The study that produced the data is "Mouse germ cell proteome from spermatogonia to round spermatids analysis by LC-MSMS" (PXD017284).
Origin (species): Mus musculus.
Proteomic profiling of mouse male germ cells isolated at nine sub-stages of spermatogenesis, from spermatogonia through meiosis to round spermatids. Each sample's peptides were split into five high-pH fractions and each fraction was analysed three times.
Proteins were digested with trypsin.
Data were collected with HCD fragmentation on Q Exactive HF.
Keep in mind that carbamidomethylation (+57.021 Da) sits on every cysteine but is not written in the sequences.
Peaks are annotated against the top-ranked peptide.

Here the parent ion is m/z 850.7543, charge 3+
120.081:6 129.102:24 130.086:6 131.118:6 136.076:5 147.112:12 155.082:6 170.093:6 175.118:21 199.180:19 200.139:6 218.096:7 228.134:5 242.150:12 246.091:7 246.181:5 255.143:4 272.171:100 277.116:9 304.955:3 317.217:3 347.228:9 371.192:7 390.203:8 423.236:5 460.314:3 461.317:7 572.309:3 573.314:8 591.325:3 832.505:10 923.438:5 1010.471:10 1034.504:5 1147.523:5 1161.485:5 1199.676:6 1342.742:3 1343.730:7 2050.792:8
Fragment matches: {"175.118": "y1 +R", "272.171": "y2 +P", "923.438": "y8", "1010.471": "y9 +S", "1147.523": "y10 +H", "242.150": "b2 +IQ", "371.192": "b3 +E", "255.143": "y2-NH3", "155.082": "int(GP)", "120.081": "F immonium"}
Candidate: IQELGPEHILCLHSTTACFAPR
Est. probability: 0.90
Modifications: only the fixed ones; Chemical formula: C111H176N32O33S2; Theoretical neutral mass: 2549.2519 Da; Matched intensity: 45%; Cleavages seen: 7 of 21; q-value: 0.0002; From protein: O-phosphoseryl-tRNA(Sec) selenium transferase (Sepsecs, Q6P6M7); Position in protein: 209-230; Neutral mass: 2549.241 Da